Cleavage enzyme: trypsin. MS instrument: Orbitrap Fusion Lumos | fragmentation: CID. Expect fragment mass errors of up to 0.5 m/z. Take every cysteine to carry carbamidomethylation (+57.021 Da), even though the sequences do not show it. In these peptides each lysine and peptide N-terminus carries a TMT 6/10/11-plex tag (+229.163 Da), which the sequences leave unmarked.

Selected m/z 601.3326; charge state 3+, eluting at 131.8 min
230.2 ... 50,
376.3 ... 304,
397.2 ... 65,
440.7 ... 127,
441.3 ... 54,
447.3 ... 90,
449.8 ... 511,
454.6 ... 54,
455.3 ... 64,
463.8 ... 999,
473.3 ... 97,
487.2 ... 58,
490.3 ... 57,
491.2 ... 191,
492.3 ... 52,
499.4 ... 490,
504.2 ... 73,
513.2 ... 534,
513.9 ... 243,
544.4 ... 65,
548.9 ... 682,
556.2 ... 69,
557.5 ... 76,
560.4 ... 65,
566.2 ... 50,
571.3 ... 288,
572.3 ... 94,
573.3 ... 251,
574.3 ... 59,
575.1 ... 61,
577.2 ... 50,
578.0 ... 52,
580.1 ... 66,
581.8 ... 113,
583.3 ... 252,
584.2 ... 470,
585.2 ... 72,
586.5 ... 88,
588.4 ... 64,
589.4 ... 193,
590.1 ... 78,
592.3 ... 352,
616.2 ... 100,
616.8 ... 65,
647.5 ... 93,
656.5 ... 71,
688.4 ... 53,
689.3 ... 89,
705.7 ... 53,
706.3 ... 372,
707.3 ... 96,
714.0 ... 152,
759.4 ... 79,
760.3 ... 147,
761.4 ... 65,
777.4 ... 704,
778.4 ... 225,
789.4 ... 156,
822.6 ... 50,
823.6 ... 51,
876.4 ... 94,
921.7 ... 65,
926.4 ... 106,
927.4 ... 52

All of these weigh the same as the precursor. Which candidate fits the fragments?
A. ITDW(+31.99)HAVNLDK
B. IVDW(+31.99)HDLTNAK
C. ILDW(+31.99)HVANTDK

Answer: C

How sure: highly likely, 90%
Annotation: 376.3 y1, 449.8 y9+++, 463.8 b5++, 473.3 y2-H2O, 491.2 y2, 492.3 y2 iso1, 513.2 b6++, 548.9 b7++, 571.3 b3, 572.3 b3 iso1, 592.3 y3, 616.2 y8++, 647.5 b9-H2O++, 656.5 b9++, 688.4 y4-H2O, 689.3 y4-NH3, 706.3 y4, 707.3 y4 iso1, 714.0 b10++, 759.4 y5-H2O, 777.4 y5, 778.4 y5 iso1, 789.4 b4, 876.4 y6, 926.4 b5, 927.4 b5 iso1